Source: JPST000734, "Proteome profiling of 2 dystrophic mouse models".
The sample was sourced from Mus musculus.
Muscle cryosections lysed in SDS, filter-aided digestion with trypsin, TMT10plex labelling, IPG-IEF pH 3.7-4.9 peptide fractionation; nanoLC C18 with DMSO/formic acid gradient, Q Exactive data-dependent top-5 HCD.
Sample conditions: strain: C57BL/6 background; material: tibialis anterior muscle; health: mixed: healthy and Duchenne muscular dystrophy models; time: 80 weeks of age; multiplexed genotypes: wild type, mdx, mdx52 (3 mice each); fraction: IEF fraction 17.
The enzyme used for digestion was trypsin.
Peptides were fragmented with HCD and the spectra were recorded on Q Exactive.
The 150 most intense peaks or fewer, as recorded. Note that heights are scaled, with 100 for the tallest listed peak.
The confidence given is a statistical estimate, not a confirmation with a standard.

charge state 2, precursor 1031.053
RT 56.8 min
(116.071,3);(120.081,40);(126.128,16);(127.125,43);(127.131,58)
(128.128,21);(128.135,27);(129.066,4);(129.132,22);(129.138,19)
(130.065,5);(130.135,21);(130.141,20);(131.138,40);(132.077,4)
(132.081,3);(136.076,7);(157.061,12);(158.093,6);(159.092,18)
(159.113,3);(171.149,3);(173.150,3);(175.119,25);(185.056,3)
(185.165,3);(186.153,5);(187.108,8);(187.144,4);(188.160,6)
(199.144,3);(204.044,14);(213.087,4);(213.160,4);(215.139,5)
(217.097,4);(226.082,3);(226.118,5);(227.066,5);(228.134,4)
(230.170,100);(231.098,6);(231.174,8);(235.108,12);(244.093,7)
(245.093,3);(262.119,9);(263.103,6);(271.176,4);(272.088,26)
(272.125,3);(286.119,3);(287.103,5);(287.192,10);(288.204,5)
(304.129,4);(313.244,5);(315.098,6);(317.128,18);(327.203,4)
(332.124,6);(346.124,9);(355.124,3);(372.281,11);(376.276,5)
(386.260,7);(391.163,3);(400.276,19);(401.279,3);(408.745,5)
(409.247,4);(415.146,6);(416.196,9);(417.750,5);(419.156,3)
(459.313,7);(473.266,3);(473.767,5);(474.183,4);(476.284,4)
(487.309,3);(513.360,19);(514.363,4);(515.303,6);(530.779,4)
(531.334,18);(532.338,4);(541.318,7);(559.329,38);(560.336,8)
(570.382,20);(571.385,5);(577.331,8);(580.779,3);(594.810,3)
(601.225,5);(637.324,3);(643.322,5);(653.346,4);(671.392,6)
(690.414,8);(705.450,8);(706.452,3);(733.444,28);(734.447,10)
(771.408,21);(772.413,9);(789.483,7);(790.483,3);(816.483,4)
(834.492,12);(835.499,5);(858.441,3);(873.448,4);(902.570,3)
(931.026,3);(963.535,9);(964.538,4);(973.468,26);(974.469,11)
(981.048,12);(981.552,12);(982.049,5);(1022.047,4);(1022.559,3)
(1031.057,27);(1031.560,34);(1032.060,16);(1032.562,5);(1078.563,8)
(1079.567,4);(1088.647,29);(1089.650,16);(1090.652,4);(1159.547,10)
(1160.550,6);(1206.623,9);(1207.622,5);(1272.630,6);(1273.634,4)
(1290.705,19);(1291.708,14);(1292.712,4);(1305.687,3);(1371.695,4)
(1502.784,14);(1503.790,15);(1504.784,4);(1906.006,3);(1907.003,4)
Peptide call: (tmt)-TK(succ)PDSDWIVITSTLR
Probability correct: 0.90
Other contenders: none
Modified residues: a TMT 6/10/11-plex tag on the N-terminus and succinylation on K2; Elemental formula: C89[13C]4H150N21[15N]O30; Theoretical neutral mass: 2060.0993 Da; Cleavages seen: 11 of 14; From protein: Titin (Ttn, A2ASS6); Organism: Mus musculus; Neutral mass: 2060.091 Da; Order not fixed by the main ion series: T1-K2, P3-D4, S12-T13
Peak identities: 126.128 [tag reporter], 127.125 [tag reporter], 127.131 [tag reporter], 128.128 [tag reporter], 128.135 [tag reporter], 129.132 [tag reporter], 129.138 [tag reporter], 130.135 [tag reporter], 130.141 [tag reporter], 131.138 [tag reporter], 158.093 [y1-17], 159.092 [imm. W], 175.119 [y1], 230.170 [tag ion], 231.174 [tag ion isotope], 271.176 [y2-17], 288.204 [y2], 415.146 [internal-PDSD], 476.284 [y4], 531.334 [a2], 532.338 [a2 isotope], 541.318 [b2-18], 559.329 [b2], 560.336 [b2 isotope], 577.331 [y5], 601.225 [internal-PDSDW], 690.414 [y6], 771.408 [b4], 772.413 [b4 isotope], 789.483 [y7], 790.483 [y7 isotope], 858.441 [b5], 902.570 [y8], 973.468 [b6], 974.469 [b6 isotope], 1022.047 [parent-18^2], 1031.057 [parent^2], 1031.560 [parent^2 isotope], 1032.060 [parent^2 2nd isotope], 1032.562 [parent^2 3rd isotope], 1088.647 [y9], 1089.650 [y9 isotope], 1090.652 [y9 2nd isotope], 1159.547 [b7], 1160.550 [b7 isotope], 1272.630 [b8], 1273.634 [b8 isotope], 1290.705 [y11], 1291.708 [y11 isotope], 1292.712 [y11 2nd isotope], 1371.695 [b9], 1502.784 [y13], 1503.790 [y13 isotope], 1504.784 [y13 2nd isotope]